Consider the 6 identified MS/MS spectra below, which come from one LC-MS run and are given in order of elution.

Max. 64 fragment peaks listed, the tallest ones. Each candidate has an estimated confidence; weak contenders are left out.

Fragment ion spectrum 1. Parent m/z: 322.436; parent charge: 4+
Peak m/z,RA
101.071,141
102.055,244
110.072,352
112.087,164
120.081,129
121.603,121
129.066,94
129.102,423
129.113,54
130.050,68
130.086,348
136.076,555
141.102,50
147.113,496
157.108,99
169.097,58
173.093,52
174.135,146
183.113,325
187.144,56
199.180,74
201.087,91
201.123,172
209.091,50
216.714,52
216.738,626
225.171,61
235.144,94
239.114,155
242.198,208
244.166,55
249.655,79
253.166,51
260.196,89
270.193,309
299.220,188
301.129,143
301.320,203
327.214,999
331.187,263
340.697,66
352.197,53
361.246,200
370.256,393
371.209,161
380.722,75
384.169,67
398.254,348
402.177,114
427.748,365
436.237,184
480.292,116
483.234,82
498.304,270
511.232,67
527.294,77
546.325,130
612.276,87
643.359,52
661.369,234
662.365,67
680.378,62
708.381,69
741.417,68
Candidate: RLGAEVYHTLK - 99%
Calculated monoisotopic mass: 1285.7143 Da | Explained intensity: 68% | Cleavages seen: 9 of 10 | From protein: Gamma-enolase (Eno2, P17183) | Residues: 183-193 | Measured neutral mass: 1285.715 Da | Cleavage: one end was not made by the enzyme
Peak assignments: internal GA-28 = 101.071, imm E = 102.055, imm H = 110.072, imm R-17 = 112.087, internal GA = 129.066, y1-18 = 129.102, a1 = 129.113, y1-17 = 130.086, imm Y = 136.076, y1 = 147.113, internal AE-28 = 173.093, internal AE = 201.087, internal HT = 239.114, a2 = 242.198, y4^2+ = 249.655, b2-17 = 253.166, y2 = 260.196, b2 = 270.193, a3 = 299.220, internal YH = 301.129, b3 = 327.214, y5^2+ = 331.187, internal HTL = 352.197, y3 = 361.246, a4 = 370.256, y6^2+ = 380.722, internal YHT-18 = 384.169, b4 = 398.254, internal YHT = 402.177, y7-18^2+ = 436.237, y4-18 = 480.292, y4 = 498.304, b5 = 527.294, y5-18 = 643.359, y5 = 661.369

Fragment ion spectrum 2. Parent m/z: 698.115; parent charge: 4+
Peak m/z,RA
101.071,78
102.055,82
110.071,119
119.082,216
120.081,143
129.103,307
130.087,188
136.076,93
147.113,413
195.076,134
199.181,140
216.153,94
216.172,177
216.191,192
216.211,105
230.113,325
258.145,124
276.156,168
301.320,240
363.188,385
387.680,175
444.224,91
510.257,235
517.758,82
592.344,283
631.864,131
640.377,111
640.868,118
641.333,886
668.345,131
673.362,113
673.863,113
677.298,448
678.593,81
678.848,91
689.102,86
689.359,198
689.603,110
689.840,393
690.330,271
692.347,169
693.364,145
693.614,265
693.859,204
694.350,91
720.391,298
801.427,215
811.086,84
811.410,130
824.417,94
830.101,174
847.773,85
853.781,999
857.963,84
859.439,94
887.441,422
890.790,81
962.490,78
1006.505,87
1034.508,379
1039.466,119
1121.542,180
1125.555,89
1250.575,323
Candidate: TQAQTREASTLIDRPAPQFERASSK isolated at M+1 - 90%
Calculated monoisotopic mass: 2787.4264 Da | Explained intensity: 31% | Cleavages seen: 5 of 24 | From protein: Band 4.1-like protein 2 (Epb41l2, O70318) | Residues: 514-538 | Measured neutral mass: 2788.431 Da (M+1 peak)
Peak assignments: imm Q = 101.071, imm E = 102.055, imm F = 120.081, y1-18 = 129.103, y1-17 = 130.087, y1 = 147.113, b2 = 230.113, internal APQF = 444.224, b6-18 = 668.345, y12-17^2+ = 678.848, prec-18^4+ = 693.364, prec-17^4+ = 693.614, prec-17^4+ isotope = 693.859, y14^2+ = 801.427, y22^3+ = 830.101, y23^3+ = 853.781, y15^2+ = 857.963

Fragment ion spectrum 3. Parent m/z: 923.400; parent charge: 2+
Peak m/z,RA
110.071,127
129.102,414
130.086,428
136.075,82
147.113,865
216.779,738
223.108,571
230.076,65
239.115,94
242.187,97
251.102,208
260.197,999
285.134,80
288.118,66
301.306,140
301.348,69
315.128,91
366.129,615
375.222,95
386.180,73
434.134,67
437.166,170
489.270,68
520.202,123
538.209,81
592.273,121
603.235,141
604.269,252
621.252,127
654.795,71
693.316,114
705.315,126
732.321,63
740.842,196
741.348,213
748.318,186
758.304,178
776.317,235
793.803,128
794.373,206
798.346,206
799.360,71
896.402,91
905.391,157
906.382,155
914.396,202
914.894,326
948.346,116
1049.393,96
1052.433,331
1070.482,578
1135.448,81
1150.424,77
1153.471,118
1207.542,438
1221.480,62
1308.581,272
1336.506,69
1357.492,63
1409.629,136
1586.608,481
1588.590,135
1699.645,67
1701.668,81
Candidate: SYDATTHFETTCNDIK - 99%
Calculated monoisotopic mass: 1844.7887 Da | Explained intensity: 84% | Cleavages seen: 13 of 15 | From protein: Rab GDP dissociation inhibitor alpha (Gdi1, P50396) | Residues: 403-418 | Measured neutral mass: 1844.785 Da | Cleavage: one end was not made by the enzyme
Peak assignments: imm H = 110.071, y1-18 = 129.102, y1-17 = 130.086, imm Y = 136.075, y1 = 147.113, a2 = 223.108, internal ND = 230.076, internal TH = 239.115, y2-18 = 242.187, b2 = 251.102, y2 = 260.197, internal HF = 285.134, internal DAT = 288.118, b3 = 366.129, y3 = 375.222, internal THF = 386.180, internal TCND = 434.134, b4 = 437.166, y4 = 489.270, b5-18 = 520.202, b5 = 538.209, y5 = 592.273, y10^2+ = 604.269, b6-18 = 621.252, y11^2+ = 654.795, y6 = 693.316, y12^2+ = 705.315, y13-17^2+ = 732.321, y13^2+ = 740.842, y13^2+ isotope = 741.348, a7 = 748.318, b7-18 = 758.304, b7 = 776.317, b14^2+ = 793.803, y7 = 794.373, y14^2+ = 798.346, b8-18 = 905.391, y8-17 = 906.382, prec-18^2+ = 914.396, prec-17^2+ = 914.894, b9 = 1052.433, y9 = 1070.482, b10-18 = 1135.448, b10 = 1153.471, y10 = 1207.542, y11 = 1308.581, y12 = 1409.629, b14 = 1586.608

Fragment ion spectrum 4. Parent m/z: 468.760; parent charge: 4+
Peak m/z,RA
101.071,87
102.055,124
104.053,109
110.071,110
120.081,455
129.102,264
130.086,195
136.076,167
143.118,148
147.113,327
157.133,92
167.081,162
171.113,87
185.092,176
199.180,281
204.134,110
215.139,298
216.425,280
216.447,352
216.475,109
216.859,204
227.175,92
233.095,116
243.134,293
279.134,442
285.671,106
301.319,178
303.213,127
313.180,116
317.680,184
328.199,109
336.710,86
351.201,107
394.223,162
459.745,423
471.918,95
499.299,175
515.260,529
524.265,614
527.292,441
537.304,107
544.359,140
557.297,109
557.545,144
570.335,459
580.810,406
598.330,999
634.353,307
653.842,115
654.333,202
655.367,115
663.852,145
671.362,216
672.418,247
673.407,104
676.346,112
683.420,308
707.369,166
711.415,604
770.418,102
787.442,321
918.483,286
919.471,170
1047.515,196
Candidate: ERLGAALIEMDQQLRK isolated at M+1 - 99%
Calculated monoisotopic mass: 1870.0095 Da | Explained intensity: 62% | Cleavages seen: 10 of 15 | From protein: Diacylglycerol kinase delta (Dgkd, E9PUQ8) | Residues: 1072-1087 | Measured neutral mass: 1871.011 Da (M+1 peak)
Peak assignments: imm Q = 101.071, a1 = 102.055, imm M = 104.053, y1-18 = 129.102, y1-17 = 130.086, internal LG-28 = 143.118, y1 = 147.113, internal LG = 171.113, internal LI-28 = 199.180, internal IE-28 = 215.139, internal LI = 227.175, internal IE = 243.134, y2 = 303.213, y5-17^2+ = 328.199, y5^2+ = 336.710, y6^2+ = 394.223, y7^2+ = 459.745, a5 = 499.299, y8-18^2+ = 515.260, y8^2+ = 524.265, b5 = 527.292, y4 = 544.359, a6 = 570.335, y9^2+ = 580.810, b6 = 598.330, y5 = 672.418, a7 = 683.420, b7 = 711.415, y6-17 = 770.418, y6 = 787.442, y7 = 918.483, y8 = 1047.515

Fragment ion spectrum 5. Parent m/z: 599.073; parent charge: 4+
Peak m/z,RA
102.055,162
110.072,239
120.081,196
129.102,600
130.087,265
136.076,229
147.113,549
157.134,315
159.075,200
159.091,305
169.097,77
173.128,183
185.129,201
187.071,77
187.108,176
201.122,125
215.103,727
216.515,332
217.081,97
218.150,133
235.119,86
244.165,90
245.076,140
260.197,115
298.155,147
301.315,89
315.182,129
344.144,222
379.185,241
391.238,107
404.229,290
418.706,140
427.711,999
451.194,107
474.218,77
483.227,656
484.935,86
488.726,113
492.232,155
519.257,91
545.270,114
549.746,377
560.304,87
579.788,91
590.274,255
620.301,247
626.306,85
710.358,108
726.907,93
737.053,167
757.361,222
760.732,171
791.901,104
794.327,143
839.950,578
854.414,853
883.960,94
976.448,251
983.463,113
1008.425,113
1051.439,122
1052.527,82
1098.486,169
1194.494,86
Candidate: LASEWKPEIRLPSGSDHVMLK - 90%
Calculated monoisotopic mass: 2392.2573 Da | Explained intensity: 33% | Cleavages seen: 9 of 20 | From protein: Neural cell adhesion molecule 1 (Ncam1, P13595) | Residues: 642-662 | Measured neutral mass: 2392.263 Da | Cleavage: one end was not made by the enzyme
Peak assignments: imm E = 102.055, imm H = 110.072, y1-18 = 129.102, y1-17 = 130.087, y1 = 147.113, a2 = 157.134, imm W = 159.091, b2 = 185.129, a3 = 244.165, y2 = 260.197, y3 = 391.238, b10^3+ = 404.229, y13^3+ = 484.935, y15^3+ = 560.304, y13^2+ = 726.907, y19^3+ = 737.053, y20^3+ = 760.732, y15^2+ = 839.950, b16^2+ = 883.960, y10-18 = 1052.527

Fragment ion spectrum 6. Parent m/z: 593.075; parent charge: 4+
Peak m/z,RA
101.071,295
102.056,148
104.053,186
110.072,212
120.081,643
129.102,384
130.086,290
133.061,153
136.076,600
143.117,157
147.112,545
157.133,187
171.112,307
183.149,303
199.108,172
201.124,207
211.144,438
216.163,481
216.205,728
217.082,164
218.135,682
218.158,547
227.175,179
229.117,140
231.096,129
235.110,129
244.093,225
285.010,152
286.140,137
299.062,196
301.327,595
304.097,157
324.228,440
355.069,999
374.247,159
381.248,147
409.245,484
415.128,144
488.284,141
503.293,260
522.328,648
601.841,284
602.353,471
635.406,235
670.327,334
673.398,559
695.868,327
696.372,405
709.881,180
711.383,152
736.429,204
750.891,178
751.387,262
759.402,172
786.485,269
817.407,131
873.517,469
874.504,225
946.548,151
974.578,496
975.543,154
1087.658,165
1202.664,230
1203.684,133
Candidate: PTPIILTDQGMDLTSLAVEARK - 99%
Calculated monoisotopic mass: 2368.2672 Da | Explained intensity: 47% | Cleavages seen: 16 of 21 | From protein: Protein bassoon (Bsn, O88737) | Residues: 1677-1698 | Measured neutral mass: 2368.271 Da
Peak assignments: imm Q = 101.071, imm E = 102.056, imm M = 104.053, y1-18 = 129.102, y1-17 = 130.086, y1 = 147.112, a2 = 171.112, b2 = 199.108, internal GMD = 304.097, internal PII = 324.228, y3 = 374.247, a4 = 381.248, b4 = 409.245, y4 = 503.293, b5 = 522.328, y11^2+ = 601.841, y5 = 602.353, b6 = 635.406, y6 = 673.398, y13^2+ = 695.868, y13^2+ isotope = 696.372, y14-18^2+ = 750.891, y14-17^2+ = 751.387, y7 = 786.485, y15^2+ = 817.407, y8 = 873.517, y9 = 974.578, y10 = 1087.658, y11 = 1202.664

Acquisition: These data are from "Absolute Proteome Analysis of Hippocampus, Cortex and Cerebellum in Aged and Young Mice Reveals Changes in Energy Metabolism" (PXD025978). Sample species: Mus musculus. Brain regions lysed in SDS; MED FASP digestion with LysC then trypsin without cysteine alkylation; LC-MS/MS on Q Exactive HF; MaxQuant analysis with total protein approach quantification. Experimental condition: strain: C57BL/10J; extract: SDS lysate, MED FASP LysC and trypsin digest. Enzymatic digestion was performed using trypsin. How were the spectra acquired? On Q Exactive HF, using HCD.